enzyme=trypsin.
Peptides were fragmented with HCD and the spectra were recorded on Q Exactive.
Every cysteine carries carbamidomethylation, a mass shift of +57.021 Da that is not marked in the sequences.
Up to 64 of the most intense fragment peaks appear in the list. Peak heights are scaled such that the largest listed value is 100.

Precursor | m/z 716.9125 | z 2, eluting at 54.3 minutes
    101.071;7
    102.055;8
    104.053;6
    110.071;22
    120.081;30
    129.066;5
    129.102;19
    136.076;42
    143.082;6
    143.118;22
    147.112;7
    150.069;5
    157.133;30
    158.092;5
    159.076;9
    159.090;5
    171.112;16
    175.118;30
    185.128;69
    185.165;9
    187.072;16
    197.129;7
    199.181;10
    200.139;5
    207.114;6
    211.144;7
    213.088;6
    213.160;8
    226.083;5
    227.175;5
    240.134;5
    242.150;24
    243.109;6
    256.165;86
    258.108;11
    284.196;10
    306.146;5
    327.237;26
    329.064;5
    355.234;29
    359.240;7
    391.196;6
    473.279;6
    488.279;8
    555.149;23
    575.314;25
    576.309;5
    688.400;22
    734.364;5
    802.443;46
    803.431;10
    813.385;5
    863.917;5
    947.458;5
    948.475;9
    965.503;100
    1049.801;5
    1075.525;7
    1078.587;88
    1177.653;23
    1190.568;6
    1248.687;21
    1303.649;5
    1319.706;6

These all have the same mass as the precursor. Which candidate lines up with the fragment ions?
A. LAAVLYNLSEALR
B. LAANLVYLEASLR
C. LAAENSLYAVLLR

A fits best. Tally of matched b and y ions: 13 for A, 8 for B and 6 for C.

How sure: confident
Assigned peaks: 175.118 y1, 359.240 y3, 488.279 y4, 575.314 y5, 688.400 y6, 802.443 y7, 965.503 y8, 1078.587 y9, 1177.653 y10, 1248.687 y11, 185.128 b2, 256.165 b3, 355.234 b4, 158.092 y1-17, 948.475 y8-17, 157.133 a2, 327.237 a4, 143.082 internal-AA, 143.118 internal-AV-28, 171.112 internal-AV, 185.165 internal-VL-28, 213.160 internal-VL, 242.150 internal-AAV, 284.196 internal-AVL, 391.196 internal-LYN, 102.055 imm(E), 136.076 imm(Y)